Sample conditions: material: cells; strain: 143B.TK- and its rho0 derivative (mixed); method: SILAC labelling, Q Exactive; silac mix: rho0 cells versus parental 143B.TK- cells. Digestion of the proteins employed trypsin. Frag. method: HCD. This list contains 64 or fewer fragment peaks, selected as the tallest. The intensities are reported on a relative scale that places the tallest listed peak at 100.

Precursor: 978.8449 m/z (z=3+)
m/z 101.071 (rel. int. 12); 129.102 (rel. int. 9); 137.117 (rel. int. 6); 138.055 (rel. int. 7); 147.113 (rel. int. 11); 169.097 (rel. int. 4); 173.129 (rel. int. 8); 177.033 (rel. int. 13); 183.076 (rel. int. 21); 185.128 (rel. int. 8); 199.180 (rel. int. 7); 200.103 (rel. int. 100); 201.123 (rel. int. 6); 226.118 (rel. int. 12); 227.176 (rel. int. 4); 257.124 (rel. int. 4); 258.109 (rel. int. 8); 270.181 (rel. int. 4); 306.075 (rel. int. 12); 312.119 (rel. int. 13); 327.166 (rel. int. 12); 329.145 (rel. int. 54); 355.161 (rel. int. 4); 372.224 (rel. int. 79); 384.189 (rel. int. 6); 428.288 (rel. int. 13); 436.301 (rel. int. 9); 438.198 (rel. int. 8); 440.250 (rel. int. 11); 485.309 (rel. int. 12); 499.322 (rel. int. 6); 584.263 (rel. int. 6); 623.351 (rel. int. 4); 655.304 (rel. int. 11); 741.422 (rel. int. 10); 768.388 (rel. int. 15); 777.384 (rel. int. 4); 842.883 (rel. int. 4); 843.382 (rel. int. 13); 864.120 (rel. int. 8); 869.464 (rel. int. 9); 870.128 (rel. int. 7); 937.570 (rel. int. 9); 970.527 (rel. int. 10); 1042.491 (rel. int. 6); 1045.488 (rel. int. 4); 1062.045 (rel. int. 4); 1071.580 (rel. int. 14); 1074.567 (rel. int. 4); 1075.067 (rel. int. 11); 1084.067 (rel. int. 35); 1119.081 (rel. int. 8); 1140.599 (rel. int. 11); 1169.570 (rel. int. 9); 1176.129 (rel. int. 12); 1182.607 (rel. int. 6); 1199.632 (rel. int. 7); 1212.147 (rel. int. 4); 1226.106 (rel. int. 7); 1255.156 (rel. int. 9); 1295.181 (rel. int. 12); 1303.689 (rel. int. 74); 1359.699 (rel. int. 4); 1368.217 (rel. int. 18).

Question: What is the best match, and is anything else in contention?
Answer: AQEPSAAIPKVMQQQQQTTQQQLPQK
Confidence: almost certain

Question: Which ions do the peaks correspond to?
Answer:
101.071  imm(Q)
129.102  y(1)-H2O
147.113  y(1)
183.076  b(2)-NH3
185.128  internal AI
200.103  b(2)
226.118  internal PQ
257.124  internal QQ
258.109  internal QE
312.119  b(3)-NH3
327.166  internal PSAA
329.145  b(3)
355.161  internal QEP
372.224  y(3)
440.250  internal PSAAI
485.309  y(4)
584.263  b(6)
655.304  b(7)
741.422  y(6)
768.388  b(8)
869.464  y(23)^3
970.527  y(8)
1071.580  y(9)
1075.067  y(18)-H2O^2
1084.067  y(18)^2
1140.599  y(19)^2
1176.129  y(20)^2
1182.607  y(10)-NH3
1199.632  y(10)
1255.156  y(22)^2
1295.181  y(23)-NH3^2
1303.689  y(23)^2
1359.699  y(24)-NH3^2
1368.217  y(24)^2